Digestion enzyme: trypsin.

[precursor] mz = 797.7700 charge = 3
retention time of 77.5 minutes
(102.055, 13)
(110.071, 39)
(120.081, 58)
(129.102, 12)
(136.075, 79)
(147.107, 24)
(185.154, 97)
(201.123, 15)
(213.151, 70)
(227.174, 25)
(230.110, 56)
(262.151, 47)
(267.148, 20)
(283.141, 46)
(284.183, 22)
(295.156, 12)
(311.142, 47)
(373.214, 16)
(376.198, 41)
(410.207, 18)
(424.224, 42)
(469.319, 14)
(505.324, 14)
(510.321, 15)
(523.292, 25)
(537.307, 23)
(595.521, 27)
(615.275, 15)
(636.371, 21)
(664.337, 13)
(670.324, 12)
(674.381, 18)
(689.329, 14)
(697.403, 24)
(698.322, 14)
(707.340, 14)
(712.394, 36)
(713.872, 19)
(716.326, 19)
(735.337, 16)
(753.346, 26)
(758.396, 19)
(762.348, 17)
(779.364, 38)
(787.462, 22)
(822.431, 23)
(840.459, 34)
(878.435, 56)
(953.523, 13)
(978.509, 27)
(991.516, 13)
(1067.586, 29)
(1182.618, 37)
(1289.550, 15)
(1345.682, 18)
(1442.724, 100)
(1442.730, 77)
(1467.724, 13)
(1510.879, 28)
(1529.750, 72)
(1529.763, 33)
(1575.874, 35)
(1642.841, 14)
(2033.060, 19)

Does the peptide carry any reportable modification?
No, nothing to report.

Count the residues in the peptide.
It contains 20 residues.

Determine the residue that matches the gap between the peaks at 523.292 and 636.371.
Observed difference: 113.079. Matching residue: leucine or isoleucine (L/I). Residue mass: 113.084.

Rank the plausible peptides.
IVYFLILSPYDNLQSDLIHK [firm, 99%]

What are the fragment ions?
712.394 y6, 840.459 y7, 1067.586 y9, 1182.618 y10, 1345.682 y11, 1442.730 y12, 1529.763 y13, 1642.841 y14, 523.292 b4, 636.371 b5, 129.102 y1-H2O, 267.148 y2-NH3, 664.337 y11-H2O++, 410.207 internal VYF, 424.224 internal YFL, 537.307 internal YFLI, 110.071 imm. H, 120.081 imm. F, 136.075 imm. Y

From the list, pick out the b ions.
b4 and b5.